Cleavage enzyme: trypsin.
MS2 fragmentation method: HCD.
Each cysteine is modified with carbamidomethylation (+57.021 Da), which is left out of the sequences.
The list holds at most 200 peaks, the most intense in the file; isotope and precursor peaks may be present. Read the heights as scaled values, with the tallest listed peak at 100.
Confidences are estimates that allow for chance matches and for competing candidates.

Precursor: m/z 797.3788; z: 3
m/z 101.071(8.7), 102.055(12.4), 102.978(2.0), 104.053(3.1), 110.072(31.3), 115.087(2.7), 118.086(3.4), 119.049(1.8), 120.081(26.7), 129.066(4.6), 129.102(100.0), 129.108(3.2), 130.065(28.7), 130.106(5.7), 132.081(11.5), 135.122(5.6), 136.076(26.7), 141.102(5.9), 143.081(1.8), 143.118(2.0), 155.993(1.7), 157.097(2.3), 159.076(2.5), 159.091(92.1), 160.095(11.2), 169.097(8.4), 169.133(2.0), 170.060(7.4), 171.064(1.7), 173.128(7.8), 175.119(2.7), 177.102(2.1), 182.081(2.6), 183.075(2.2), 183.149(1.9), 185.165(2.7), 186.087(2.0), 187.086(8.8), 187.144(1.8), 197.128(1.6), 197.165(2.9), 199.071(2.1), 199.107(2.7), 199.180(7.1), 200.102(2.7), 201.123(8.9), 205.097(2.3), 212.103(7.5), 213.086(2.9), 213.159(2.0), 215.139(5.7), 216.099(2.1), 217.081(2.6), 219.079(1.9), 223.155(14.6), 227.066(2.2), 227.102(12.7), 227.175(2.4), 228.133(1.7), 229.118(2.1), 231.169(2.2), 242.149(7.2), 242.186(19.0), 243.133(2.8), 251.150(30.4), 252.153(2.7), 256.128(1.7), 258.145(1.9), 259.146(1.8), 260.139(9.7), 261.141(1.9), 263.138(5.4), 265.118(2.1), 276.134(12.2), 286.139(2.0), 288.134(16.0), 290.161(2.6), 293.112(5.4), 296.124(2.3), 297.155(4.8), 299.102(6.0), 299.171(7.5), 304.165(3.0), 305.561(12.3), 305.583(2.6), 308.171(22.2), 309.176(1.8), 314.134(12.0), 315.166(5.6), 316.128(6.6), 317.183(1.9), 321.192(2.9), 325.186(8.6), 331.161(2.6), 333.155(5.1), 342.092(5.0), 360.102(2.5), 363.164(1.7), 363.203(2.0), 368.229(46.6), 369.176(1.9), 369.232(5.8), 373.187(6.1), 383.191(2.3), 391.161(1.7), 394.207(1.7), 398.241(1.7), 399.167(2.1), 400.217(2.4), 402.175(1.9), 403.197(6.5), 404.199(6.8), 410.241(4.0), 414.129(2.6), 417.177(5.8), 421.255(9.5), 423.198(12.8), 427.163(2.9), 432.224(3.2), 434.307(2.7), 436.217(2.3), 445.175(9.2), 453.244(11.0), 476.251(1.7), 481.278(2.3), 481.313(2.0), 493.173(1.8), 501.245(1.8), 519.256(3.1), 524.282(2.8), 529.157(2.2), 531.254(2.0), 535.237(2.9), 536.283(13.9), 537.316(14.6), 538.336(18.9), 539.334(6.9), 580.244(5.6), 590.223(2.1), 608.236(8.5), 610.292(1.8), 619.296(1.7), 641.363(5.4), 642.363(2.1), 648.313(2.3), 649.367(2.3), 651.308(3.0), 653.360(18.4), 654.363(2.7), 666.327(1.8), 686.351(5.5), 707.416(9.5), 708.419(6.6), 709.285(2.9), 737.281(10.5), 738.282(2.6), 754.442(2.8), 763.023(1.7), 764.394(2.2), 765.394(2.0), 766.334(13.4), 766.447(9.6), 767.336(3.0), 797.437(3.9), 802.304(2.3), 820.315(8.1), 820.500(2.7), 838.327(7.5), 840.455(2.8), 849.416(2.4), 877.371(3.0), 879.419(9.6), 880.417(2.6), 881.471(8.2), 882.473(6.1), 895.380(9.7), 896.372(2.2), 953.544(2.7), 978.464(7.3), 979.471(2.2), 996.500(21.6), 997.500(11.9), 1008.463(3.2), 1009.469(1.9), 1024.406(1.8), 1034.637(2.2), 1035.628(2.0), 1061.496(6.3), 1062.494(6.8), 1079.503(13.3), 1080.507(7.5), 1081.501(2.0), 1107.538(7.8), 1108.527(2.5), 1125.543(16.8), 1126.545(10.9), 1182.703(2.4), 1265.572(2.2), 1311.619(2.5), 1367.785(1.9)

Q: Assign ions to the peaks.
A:
ion	m/z
y1+ +V	118.086
y2+ +I	231.169
y3+ +H	368.229
y4+ +I	481.313
y5+ +G	538.336
y6+ +D	653.360
y7+ +L	766.447
y8+ +D	881.471
y9+ +D	996.500
y10+ +E	1125.543
y11+ +W	1311.619
b2+ +LK	242.186
b6+	686.351
b7+ +Y	849.416
b8+ +E	978.464
b9+ +T	1079.503
b10+ +W	1265.572
y2-H2O+	213.159
y10-H2O+	1107.538
b9-H2O+	1061.496
b9-NH3+	1062.494
b9-H2O++	531.254
internal LDG	286.139
internal PES-H2O	296.124
internal GIH	308.171
internal PES	314.134
internal EDD-H2O	342.092
internal EDD	360.102
internal ETW-H2O	399.167
internal ETW	417.177
internal GIHI	421.255
internal DGIH	423.198
internal PESM	445.175
internal YETW	580.244
internal PESMY	608.236
internal PESMYE	737.281
imm(E)	102.055
imm(M)	104.053
imm(H)	110.072
imm(Y)	136.076
imm(W)	159.091
imm(W) M+1	160.095
internal GIH M+1	309.176
y3+ M+1	369.232
y5+ M+1	539.334
y6+ M+1	654.363
internal PESMYE M+1	738.282
y8+ M+1	882.473
b8+ M+1	979.471
y9+ M+1	997.500
b9+ M+1	1080.507
b9+ M+2	1081.501
y10+ M+1	1126.545

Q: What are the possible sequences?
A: {"LKPESMYETWEDDLDGIHIV": "high, 99%"}

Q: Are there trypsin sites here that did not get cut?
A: Zero missed sites.

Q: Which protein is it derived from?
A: Calsequestrin-1 (Casq1, O09165), residues 267 to 286.

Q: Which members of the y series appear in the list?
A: y1, y2, y3, y4, y5, y6, y7, y8, y9, y10 and y11.

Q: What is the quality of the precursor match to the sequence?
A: A theoretical m/z of 797.3789 puts the error at -0.1 ppm.